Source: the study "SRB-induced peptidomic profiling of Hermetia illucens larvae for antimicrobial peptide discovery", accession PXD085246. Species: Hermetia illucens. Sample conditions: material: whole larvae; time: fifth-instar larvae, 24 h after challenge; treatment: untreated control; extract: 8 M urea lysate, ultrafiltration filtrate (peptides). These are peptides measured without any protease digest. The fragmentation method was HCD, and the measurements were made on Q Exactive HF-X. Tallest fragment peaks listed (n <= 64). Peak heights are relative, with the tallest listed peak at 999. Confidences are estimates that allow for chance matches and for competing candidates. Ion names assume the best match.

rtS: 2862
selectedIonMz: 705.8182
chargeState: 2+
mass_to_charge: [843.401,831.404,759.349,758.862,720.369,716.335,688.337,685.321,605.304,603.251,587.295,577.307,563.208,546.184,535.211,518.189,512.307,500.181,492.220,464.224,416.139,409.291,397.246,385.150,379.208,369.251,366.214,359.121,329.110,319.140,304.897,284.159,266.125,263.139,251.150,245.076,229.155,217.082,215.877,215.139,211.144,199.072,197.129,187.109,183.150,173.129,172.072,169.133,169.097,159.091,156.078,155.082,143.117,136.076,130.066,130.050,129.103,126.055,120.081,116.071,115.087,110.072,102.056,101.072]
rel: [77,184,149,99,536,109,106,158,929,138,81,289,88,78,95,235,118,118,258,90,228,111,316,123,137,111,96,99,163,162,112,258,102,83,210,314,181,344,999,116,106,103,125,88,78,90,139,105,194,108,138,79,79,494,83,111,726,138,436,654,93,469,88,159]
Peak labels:
m/z 116.071: y1
m/z 229.155: y2
m/z 366.214: y3
m/z 720.369: y7
m/z 245.076: b2
m/z 359.121: b3
m/z 416.139: b4
m/z 563.208: b5
m/z 211.144: y2-18
m/z 605.304: y6-18
m/z 831.404: y8-17
m/z 546.184: b5-17
m/z 217.082: a2
m/z 535.211: a5
m/z 266.125: internal GAH
m/z 319.140: internal NGF
m/z 379.208: internal GAHL
m/z 492.220: internal PEGAH
m/z 101.072: Q immonium
m/z 102.056: E immonium
m/z 110.072: H immonium
m/z 120.081: F immonium
Call: DENGFQPEGAHLP (50%); DENGFQPEGAHIP (50%)
I/L variants: identical fragment masses.